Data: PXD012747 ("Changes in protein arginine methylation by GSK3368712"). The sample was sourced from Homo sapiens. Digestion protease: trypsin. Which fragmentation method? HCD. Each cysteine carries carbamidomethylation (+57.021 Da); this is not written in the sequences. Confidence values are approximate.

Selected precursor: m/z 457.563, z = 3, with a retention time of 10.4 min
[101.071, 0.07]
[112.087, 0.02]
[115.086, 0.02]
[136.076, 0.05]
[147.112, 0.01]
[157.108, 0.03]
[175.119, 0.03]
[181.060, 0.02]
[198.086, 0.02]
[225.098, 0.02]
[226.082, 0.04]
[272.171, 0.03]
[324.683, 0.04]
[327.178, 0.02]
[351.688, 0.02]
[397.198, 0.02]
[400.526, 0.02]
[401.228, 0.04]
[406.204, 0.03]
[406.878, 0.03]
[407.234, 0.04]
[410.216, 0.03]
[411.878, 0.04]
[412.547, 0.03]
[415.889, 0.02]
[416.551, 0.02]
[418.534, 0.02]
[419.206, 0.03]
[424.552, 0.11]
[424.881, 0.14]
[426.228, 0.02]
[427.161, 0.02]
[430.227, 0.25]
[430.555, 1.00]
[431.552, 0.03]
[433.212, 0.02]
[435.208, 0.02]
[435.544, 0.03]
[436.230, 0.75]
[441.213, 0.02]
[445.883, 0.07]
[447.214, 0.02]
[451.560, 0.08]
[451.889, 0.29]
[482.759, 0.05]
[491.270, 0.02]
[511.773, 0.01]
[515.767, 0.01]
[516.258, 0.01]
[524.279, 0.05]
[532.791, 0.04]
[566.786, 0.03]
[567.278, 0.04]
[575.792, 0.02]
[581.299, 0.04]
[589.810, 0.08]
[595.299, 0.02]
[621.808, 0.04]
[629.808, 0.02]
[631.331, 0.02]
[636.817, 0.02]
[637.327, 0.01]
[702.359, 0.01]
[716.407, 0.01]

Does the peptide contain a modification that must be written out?
Yes. To report: oxidation on M3 and methylation on R5.

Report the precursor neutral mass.
1369.667 Da, found by subtracting 1.00728 from the m/z and multiplying the difference by 3.

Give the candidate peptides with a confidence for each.
QNM(ox)YR(me)GYRPR 0.95

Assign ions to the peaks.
{"a1": 101.071, "R-NH3 immonium": 112.087, "Y immonium": 136.076, "y1-H2O": 157.108, "y1": 175.119, "b2-H2O": 225.098, "b2-NH3": 226.082, "y2": 272.171, "y5(2+)": 324.683, "y6-NH3(2+)": 401.228, "precursor-CH4SO(3+)": 436.230, "precursor-H2O(3+)": 451.560, "precursor-NH3(3+)": 451.889, "y7-NH3(2+)": 482.759, "y7(2+)": 491.270, "y9-CH4SO(2+)": 589.810, "y9(2+)": 621.808, "y5-NH3": 631.331}